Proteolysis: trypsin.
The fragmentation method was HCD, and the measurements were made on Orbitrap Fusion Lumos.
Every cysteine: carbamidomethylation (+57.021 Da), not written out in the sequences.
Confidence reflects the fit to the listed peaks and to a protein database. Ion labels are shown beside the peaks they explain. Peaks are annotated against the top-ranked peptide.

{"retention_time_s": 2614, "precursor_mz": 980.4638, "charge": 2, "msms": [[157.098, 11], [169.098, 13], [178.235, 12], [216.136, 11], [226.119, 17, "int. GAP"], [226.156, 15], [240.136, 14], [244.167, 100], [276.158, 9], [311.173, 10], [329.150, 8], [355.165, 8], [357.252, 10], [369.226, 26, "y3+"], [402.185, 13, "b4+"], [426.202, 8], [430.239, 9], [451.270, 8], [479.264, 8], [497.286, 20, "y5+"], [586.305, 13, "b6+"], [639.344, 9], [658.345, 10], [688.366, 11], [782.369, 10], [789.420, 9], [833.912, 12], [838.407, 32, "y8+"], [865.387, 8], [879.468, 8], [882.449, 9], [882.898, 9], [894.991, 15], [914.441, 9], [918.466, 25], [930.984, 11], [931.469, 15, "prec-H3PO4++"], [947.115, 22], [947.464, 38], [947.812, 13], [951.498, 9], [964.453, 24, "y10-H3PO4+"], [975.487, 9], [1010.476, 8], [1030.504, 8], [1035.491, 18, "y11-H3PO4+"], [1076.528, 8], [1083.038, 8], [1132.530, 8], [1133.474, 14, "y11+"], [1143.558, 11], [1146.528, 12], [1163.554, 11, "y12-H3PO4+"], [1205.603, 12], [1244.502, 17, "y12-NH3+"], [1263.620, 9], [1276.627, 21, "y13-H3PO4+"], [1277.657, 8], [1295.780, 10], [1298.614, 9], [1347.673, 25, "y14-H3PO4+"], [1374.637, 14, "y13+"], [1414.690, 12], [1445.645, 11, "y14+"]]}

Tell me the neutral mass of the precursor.
Evaluating 2 × (m/z − 1.00728) gives 1958.913 Da.

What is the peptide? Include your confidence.
MAQALALQAGS(+79.97)PEDGAPPR
Est. probability: 99%

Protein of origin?
Liprin-alpha-3 (Ppfia3, P60469), residues 727 to 745.

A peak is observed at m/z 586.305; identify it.
That peak, m/z 586.305, is b6+: the first 6 residues (MAQALA), charge 1+.